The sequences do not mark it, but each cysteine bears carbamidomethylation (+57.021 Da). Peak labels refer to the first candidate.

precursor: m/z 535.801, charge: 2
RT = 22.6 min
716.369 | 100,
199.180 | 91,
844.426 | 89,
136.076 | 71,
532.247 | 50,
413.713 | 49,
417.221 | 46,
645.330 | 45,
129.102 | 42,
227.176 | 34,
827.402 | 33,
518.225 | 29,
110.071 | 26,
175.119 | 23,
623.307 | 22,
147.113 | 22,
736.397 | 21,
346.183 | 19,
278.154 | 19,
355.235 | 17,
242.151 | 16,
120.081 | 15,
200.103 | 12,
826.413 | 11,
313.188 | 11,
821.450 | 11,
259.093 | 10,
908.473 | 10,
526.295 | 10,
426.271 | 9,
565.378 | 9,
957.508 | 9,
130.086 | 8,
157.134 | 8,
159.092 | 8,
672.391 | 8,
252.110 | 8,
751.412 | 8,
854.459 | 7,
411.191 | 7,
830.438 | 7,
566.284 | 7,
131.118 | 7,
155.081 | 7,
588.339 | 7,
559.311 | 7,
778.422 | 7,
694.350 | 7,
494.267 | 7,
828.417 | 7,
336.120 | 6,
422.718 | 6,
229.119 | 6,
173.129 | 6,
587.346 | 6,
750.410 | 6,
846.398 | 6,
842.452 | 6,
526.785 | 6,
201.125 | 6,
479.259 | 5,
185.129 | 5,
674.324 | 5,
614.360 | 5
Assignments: 157.134 = AL-28 internal, 175.119 = y1, 185.129 = AL internal, 199.180 = a2, 200.103 = QA internal, 201.125 = LD-28 internal, 227.176 = b2, 229.119 = LD internal, 242.151 = LQ internal, 313.188 = LQA internal, 346.183 = y3, 355.235 = b3, 413.713 = y8-18(2+), 417.221 = y4, 422.718 = y8(2+), 426.271 = b4, 479.259 = y9(2+), 532.247 = y5, 645.330 = y6, 716.369 = y7, 826.413 = y8-18, 827.402 = y8-17, 844.426 = y8, 957.508 = y9
Candidate: LLQALDAGNR - high, 99%
Modified residues: none
Elemental formula: C45H79N15O15
Calculated mass: 1069.5880 Da
Bonds covered: 8 of 9
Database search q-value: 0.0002

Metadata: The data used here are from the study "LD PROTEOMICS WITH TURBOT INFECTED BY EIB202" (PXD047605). Organism: Scophthalmus maximus. Sample details: material: liver lipid droplets; time: 48 hours post-injection; treatment: PBS injection (control). Protease: trypsin. Instrument = Q Exactive HF; fragmentation = HCD.